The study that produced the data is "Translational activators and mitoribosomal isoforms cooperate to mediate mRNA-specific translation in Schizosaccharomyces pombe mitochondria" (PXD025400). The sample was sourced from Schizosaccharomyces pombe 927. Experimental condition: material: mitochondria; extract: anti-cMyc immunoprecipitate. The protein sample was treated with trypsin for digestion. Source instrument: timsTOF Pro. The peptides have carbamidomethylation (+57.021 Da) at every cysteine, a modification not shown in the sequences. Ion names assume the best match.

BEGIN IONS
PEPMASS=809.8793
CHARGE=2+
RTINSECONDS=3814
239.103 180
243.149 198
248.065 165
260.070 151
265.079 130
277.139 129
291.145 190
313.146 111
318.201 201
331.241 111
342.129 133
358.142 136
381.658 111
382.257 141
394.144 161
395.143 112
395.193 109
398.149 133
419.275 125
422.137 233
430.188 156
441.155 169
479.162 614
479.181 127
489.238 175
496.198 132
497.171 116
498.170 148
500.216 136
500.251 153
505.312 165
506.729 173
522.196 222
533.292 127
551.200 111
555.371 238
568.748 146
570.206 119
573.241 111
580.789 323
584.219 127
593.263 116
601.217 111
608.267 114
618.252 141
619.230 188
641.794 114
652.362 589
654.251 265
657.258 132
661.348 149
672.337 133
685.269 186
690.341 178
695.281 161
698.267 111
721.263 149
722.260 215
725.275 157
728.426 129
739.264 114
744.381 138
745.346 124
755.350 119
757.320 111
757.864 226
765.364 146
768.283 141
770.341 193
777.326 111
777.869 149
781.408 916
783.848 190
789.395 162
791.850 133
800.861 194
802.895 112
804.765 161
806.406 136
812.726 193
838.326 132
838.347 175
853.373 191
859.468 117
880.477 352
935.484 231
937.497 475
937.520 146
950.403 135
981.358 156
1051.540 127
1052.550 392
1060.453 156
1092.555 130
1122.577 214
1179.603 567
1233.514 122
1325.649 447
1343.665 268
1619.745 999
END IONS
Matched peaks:
331.241  y3
422.137  b3-H2O
479.162  b4-H2O
497.171  b4
618.252  b6-CH4SO
652.362  y6
721.263  b7-H2O
739.264  b7
745.346  y14^2+
777.869  precursor-CH4SO^2+
781.408  y7
800.861  precursor-H2O^2+
838.347  b8
880.477  y8
937.497  y9
1051.540  y10
1122.577  y11
1179.603  y12
1325.649  y13-NH3
Candidate: EM[Oxidation]YGANGVEFSSLAK - 0.99
Molecular formula: C70H107N17O25S; Monoisotopic mass: 1617.7345 Da; Explained intensity: 30%; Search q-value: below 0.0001; Protein match: C-1-tetrahydrofolate synthase, mitochondrial (ade9, O43007); Organism: Schizosaccharomyces pombe; Precursor neutral mass: 1617.744 Da